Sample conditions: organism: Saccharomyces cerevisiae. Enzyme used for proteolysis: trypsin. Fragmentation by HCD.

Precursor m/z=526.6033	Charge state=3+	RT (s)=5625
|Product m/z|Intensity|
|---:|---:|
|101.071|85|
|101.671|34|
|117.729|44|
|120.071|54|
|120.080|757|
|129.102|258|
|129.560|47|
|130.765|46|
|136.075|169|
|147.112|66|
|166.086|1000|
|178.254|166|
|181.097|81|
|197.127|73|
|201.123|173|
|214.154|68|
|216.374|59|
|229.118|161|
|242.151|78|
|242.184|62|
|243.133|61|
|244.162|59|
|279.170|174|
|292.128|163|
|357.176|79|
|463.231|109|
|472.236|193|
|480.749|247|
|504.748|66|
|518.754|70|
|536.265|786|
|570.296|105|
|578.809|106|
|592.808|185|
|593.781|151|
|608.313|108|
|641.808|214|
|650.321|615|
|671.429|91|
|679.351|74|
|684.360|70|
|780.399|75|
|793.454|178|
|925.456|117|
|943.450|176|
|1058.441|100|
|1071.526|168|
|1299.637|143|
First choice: LKDNHATYQLDLF [99%]
Error: -0.3 ppm
Matched intensity: 73%
Order not fixed by the main ion series: L1-K2, D3-H5
Marked peaks: 166.086 y1, 279.170 y2, 242.184 b2, 608.313 b5, 679.351 b6, 780.399 b7, 943.450 b8, 472.236 b8++, 1071.526 b9, 536.265 b9++, 592.808 b10++, 1299.637 b11, 650.321 b11++, 925.456 b8-H2O, 463.231 b8-H2O++, 641.808 b11-NH3++, 201.123 internal LD-CO, 214.154 internal QL-CO, 229.118 internal LD, 242.151 internal QL, 292.128 internal YQ, 357.176 internal QLD, 101.071 Imm-Q, 120.080 Imm-F, 136.075 Imm-Y